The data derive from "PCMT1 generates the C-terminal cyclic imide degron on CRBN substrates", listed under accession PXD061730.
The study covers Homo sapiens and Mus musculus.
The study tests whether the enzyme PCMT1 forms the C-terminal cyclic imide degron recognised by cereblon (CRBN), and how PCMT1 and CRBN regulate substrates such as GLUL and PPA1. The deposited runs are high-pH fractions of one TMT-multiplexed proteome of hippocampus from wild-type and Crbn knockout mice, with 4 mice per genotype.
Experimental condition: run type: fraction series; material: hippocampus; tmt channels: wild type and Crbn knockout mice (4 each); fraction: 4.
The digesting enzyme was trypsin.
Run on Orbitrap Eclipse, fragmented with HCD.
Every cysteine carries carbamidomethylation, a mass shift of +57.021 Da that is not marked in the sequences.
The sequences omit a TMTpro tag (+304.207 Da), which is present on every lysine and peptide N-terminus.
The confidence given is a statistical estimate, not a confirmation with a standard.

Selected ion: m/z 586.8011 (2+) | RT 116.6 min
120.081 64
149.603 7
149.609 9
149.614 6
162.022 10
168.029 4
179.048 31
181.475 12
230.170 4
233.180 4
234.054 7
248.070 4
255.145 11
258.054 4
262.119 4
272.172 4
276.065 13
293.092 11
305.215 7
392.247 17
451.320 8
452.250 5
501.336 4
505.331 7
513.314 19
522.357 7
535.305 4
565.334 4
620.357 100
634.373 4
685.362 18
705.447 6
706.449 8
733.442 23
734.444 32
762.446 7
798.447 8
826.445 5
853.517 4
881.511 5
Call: SLDLFNC (confident)
Modified residues: only the fixed ones
Formula: C45[13C]7H82N10[15N]2O16S
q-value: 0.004
Fragment matches:
120.081 64 imm(F)
149.603 7 unknown
149.609 9 unknown
149.614 6 unknown
162.022 10 unknown
168.029 4 unknown
179.048 31 y1
181.475 12 unknown
230.170 4 unknown
233.180 4 unknown
234.054 7 unknown
248.070 4 unknown
255.145 11 unknown
258.054 4 unknown
262.119 4 int. FN
272.172 4 unknown
276.065 13 y2-NH3
293.092 11 y2
305.215 7 tag ion
392.247 17 b1
451.320 8 unknown
452.250 5 unknown
501.336 4 unknown
505.331 7 b2
513.314 19 unknown
522.357 7 unknown
535.305 4 unknown
565.334 4 unknown
620.357 100 b3
634.373 4 unknown
685.362 18 unknown
705.447 6 a4
706.449 8 unknown
733.442 23 b4
734.444 32 unknown
762.446 7 unknown
798.447 8 unknown
826.445 5 unknown
853.517 4 unknown
881.511 5 unknown
Looks chimeric with: M(ox)LFNHIGDGALPR [z=3] - y2 (272.172) | y5 (513.314) | b2 (565.334) | y7 (685.362) | y8 (798.447) | b4 (826.445)